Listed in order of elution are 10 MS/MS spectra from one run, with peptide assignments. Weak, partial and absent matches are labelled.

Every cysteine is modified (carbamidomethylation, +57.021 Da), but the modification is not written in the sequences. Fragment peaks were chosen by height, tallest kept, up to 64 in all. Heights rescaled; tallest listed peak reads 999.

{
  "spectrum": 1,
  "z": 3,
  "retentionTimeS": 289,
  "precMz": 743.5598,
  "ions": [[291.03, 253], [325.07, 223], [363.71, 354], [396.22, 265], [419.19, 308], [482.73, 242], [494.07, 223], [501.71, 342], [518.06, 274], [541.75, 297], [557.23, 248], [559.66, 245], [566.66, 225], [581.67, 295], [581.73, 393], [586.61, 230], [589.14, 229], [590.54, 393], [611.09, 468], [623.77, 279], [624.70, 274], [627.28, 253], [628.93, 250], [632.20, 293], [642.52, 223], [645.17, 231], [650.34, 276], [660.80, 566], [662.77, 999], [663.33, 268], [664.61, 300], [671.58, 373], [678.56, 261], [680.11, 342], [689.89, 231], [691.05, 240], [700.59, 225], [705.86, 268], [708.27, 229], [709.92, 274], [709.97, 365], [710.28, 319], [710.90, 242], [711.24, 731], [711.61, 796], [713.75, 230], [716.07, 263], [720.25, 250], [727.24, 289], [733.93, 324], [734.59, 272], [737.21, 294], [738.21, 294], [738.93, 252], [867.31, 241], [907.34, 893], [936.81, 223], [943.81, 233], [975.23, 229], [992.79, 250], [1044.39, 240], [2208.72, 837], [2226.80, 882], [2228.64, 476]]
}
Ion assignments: nothing assigned
Best match: none found

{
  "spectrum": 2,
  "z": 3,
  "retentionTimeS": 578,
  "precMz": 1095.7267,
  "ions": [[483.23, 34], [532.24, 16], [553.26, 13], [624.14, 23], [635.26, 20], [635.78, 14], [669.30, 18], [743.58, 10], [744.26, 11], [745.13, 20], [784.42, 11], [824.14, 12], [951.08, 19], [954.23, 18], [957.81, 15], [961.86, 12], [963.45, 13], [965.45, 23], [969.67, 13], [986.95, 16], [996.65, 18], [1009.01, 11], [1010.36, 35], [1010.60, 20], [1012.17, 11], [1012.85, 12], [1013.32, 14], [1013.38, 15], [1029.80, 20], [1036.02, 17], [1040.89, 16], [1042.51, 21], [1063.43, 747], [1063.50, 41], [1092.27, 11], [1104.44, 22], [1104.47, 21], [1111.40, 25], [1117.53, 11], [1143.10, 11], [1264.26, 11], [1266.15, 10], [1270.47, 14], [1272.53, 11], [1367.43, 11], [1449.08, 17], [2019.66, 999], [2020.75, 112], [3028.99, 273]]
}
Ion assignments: nothing assigned
Best match: no reliable match

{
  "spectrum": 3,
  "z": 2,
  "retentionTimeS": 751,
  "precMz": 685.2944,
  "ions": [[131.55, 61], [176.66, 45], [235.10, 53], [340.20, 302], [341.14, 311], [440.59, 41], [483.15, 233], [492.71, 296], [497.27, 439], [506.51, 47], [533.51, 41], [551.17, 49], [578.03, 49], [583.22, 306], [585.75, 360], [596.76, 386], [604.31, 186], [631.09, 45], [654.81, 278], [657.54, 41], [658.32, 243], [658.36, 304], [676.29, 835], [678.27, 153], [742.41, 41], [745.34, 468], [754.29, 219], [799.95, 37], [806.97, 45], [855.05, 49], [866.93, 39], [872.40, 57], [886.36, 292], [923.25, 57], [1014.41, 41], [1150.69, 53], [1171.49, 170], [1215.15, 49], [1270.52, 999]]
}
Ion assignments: nothing assigned
Best match: no peptide assigned

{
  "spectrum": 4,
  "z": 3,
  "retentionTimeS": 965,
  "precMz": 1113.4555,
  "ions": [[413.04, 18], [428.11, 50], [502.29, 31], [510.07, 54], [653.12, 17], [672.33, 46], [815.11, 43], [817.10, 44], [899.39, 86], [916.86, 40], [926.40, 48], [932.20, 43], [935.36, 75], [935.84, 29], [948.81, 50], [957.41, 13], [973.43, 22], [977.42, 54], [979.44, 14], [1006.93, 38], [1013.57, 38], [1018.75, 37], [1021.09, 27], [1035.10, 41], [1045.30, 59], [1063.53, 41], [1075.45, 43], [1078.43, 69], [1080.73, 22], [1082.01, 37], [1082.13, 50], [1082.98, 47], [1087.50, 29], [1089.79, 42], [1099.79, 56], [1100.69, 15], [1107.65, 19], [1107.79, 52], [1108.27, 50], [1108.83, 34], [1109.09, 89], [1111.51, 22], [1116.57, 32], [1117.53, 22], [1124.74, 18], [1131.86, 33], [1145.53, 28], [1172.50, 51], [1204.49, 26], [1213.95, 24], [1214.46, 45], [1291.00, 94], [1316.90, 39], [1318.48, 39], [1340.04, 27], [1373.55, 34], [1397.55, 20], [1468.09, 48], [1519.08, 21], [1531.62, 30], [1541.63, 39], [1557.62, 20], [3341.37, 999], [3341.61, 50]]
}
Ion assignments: nothing assigned
Best match: no reliable match

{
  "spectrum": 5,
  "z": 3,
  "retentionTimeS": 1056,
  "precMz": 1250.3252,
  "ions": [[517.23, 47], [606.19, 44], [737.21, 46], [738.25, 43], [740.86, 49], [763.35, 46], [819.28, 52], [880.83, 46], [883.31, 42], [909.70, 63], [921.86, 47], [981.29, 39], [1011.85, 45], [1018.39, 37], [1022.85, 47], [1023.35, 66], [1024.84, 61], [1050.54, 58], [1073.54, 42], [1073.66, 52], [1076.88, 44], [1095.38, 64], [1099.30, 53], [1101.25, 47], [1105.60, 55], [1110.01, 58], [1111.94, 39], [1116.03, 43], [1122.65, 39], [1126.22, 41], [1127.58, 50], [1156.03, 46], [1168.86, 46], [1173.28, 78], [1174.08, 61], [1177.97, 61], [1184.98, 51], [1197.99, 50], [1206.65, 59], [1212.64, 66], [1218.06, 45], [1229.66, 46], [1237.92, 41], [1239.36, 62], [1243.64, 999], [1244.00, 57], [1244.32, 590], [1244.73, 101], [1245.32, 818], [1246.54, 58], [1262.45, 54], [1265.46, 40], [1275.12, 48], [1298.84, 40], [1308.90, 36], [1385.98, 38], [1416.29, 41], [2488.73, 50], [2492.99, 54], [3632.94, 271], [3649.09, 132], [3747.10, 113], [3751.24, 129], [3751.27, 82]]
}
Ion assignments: nothing assigned
Best match: unknown

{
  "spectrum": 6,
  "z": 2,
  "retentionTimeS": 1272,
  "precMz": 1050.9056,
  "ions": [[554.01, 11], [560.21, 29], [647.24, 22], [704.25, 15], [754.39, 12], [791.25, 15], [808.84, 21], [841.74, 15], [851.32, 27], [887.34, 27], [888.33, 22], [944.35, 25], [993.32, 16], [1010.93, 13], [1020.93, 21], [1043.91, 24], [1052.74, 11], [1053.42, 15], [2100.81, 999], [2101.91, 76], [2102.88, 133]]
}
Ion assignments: nothing assigned
Best match: no peptide assigned

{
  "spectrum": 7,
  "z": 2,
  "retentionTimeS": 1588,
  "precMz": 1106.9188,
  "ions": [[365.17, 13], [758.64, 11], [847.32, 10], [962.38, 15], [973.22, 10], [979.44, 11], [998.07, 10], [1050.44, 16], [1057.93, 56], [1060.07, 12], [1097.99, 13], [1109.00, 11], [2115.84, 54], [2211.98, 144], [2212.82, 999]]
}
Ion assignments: nothing assigned
Best match: unidentified

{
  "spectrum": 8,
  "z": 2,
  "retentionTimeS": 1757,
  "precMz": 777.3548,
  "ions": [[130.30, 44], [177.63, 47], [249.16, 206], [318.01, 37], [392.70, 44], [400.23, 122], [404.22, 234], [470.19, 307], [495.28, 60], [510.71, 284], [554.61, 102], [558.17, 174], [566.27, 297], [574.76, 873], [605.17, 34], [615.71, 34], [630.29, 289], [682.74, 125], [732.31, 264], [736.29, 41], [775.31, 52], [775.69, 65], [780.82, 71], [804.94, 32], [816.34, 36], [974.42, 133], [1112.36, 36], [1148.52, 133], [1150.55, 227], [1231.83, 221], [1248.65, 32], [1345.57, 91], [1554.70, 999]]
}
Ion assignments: nothing assigned
Best match: unknown

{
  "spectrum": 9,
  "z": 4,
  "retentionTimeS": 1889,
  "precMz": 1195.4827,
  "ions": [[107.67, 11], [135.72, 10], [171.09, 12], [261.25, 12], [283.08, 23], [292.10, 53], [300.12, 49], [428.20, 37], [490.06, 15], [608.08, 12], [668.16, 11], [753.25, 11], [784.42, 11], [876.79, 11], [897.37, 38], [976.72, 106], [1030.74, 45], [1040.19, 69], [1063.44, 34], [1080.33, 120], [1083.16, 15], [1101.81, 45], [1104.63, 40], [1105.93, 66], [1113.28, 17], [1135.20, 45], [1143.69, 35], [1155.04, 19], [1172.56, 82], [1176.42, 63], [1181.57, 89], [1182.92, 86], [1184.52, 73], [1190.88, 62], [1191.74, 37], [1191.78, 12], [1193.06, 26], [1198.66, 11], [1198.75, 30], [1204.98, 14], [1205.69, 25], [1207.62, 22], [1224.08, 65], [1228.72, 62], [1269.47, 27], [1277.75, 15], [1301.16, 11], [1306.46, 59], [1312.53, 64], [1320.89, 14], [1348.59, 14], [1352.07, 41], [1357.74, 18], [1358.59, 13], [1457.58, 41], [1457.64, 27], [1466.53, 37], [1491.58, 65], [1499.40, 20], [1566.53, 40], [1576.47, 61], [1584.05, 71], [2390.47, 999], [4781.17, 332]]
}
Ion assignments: nothing assigned
Best match: unidentified

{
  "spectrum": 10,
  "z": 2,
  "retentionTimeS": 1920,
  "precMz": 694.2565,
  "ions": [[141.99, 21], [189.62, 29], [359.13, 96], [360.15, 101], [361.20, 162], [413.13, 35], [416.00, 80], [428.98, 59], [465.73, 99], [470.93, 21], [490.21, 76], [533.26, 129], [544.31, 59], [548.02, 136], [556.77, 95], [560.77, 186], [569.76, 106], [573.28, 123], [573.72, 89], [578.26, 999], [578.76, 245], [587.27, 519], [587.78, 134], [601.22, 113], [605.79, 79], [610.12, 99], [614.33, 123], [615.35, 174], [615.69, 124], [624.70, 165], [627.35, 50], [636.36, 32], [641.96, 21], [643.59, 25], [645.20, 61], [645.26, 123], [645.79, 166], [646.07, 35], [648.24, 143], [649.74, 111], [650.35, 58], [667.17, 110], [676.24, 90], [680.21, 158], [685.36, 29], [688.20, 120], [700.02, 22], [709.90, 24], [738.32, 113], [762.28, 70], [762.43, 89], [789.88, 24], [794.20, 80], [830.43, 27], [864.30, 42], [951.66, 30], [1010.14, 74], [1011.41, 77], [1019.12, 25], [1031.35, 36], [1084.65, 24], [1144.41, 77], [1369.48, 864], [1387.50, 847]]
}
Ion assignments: nothing assigned
Best match: unidentified

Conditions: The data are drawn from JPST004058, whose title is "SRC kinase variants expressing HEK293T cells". Organism(s): Homo sapiens. Recorded for this sample: strain: HEK293T; material: cell lysate; extract: TiO2 phosphopeptide enrichment. Protein digestion was performed with trypsin.